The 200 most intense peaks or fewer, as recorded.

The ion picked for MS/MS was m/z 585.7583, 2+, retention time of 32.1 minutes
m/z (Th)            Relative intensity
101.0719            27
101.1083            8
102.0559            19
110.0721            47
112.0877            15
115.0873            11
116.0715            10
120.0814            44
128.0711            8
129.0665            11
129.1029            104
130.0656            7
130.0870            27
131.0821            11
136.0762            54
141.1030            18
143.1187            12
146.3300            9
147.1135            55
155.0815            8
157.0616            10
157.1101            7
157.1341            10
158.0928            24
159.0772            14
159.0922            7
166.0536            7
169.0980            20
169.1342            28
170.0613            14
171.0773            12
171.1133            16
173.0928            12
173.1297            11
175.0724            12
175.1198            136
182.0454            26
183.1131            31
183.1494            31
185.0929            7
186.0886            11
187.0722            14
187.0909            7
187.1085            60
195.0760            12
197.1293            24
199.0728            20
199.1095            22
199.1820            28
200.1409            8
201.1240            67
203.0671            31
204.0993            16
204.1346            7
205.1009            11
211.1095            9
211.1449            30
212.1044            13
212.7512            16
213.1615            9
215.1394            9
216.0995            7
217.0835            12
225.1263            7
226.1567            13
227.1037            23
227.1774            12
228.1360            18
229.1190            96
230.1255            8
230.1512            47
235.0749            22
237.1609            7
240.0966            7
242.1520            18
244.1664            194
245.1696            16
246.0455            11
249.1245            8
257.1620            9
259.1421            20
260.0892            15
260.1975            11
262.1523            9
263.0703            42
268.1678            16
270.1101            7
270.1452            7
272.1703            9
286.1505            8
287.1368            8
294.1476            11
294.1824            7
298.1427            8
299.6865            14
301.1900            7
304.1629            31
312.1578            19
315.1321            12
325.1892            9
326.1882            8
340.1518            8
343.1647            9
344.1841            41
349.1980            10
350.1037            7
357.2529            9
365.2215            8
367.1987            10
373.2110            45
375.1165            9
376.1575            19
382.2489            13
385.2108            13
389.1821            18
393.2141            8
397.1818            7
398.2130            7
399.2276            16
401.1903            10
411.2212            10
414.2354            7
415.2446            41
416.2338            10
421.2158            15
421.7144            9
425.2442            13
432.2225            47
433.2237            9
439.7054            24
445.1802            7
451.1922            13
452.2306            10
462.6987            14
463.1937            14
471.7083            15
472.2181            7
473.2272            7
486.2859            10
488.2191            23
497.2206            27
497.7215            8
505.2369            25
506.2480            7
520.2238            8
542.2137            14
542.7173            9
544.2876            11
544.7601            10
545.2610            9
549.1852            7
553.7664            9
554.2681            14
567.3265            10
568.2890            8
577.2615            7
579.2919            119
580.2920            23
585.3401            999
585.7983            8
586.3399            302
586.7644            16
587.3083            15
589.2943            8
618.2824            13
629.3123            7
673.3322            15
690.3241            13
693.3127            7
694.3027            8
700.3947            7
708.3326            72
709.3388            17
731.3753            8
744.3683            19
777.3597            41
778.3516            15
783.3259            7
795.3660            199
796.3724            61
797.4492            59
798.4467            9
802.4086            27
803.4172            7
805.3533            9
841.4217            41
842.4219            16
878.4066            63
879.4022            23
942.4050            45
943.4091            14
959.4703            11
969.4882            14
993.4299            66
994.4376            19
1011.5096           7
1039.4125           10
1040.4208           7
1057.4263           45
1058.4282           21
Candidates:
  LDM(+15.99)SEFQER (prob. 0.99)
Calculated monoisotopic mass: 1169.5023 Da
Share of listed intensity explained: 28%
Bond coverage: 8 of 8
Source protein: Mitochondrial disaggregase (CLPB, Q9H078)
Protein positions: 409-417
Taxon: Homo sapiens
Peak assignments:
mz,ion
175.1198,y1
304.1629,y2
432.2225,y3
579.2919,y4
708.3326,y5
795.3660,y6
942.4050,y7
471.7083,y7²⁺
1057.4263,y8
229.1190,b2
376.1575,b3
463.1937,b4
157.1101,y1-H2O
158.0928,y1-NH3
286.1505,y2-H2O
287.1368,y2-NH3
690.3241,y5-H2O
777.3597,y6-H2O
389.1821,y6-H2O²⁺
878.4066,y7-CH4SO
439.7054,y7-CH4SO²⁺
462.6987,y7-H2O²⁺
993.4299,y8-CH4SO
1039.4125,y8-H2O
211.1095,b2-H2O
312.1578,b3-CH4SO
445.1802,b4-H2O
201.1240,a2
350.1037,internal DM(+15.99)S
101.0719,immonium Q
102.0559,immonium E
112.0877,immonium R-NH3
120.0814,immonium F
433.2237,y3 M+1
580.2920,y4 M+1
709.3388,y5 M+1
796.3724,y6 M+1
879.4022,y7-CH4SO M+1
943.4091,y7 M+1
994.4376,y8-CH4SO M+1
1040.4208,y8-H2O M+1
1058.4282,y8 M+1

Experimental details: Taxon: Homo sapiens. Experimental condition: strain: U-2 OS; material: cells. Peptides were produced with trypsin as the protease. Acquisition: HCD on Q Exactive HF.